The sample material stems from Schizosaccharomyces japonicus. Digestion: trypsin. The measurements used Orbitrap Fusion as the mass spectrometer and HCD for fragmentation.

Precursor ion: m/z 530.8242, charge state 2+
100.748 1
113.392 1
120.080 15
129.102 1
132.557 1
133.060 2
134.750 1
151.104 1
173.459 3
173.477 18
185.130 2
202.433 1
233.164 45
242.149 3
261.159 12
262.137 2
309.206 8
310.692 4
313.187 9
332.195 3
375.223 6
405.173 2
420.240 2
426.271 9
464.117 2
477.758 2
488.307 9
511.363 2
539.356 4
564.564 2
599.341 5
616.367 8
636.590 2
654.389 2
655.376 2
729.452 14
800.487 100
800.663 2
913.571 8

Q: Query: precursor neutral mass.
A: The neutral mass is 1059.634 Da, from (m/z − 1.00728) × 2.

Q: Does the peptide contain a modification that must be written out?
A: No reportable modification.

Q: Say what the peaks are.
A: 262.137 (y2 +DK) | 375.223 (y3 +L) | 488.307 (y4 +I) | 616.367 (y5 +Q) | 729.452 (y6 +L) | 800.487 (y7 +A) | 913.571 (y8 +I) | 261.159 (b2 +FI) | 332.195 (b3 +A) | 129.102 (y1-H2O) | 599.341 (y5-NH3) | 233.164 (a2) | 185.130 (IA internal) | 242.149 (LQ internal) | 313.187 (ALQ internal) | 426.271 (IALQ internal) | 120.080 (imm(F))

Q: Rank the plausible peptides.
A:
- FIALQILDK (prob. 0.99)